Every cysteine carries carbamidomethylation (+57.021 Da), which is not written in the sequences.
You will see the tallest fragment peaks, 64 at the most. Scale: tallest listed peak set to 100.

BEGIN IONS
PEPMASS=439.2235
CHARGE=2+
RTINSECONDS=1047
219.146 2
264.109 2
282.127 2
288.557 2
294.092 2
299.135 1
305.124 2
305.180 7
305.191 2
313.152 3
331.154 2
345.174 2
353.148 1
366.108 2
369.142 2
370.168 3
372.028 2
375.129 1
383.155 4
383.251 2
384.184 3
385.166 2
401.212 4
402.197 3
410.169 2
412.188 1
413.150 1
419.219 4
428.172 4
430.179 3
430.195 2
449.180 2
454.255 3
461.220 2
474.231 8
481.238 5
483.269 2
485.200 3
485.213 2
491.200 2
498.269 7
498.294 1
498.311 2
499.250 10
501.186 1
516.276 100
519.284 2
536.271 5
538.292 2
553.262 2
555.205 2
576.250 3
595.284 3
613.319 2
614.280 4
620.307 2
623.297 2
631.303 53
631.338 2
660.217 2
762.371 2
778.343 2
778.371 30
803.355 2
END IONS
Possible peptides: {"VFDPNTGK": "99%"}
Intensity explained: 66%
Protein: methylmalonate-semialdehyde dehydrogenase (CoA acylating) (iolA, A0A0H3C960)
Location: 24-31
Protein's organism: Caulobacter vibrioides
Precursor neutral mass: 876.432 Da
Specificity: one end was not made by the enzyme
Order not shown by the fragments: T6-K8
Identified fragments:
219.146 → a2
305.180 → y3
313.152 → internal PNT
401.212 → y4-H2O
402.197 → y4-NH3
419.219 → y4
498.269 → y5-H2O
499.250 → y5-NH3
516.276 → y5
614.280 → y6-NH3
631.303 → y6
778.371 → y7

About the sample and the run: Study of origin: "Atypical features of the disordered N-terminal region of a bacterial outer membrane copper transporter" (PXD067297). This one is from Caulobacter vibrioides NA1000. The enzyme used for digestion was trypsin. For these measurements the instrument was timsTOF Pro.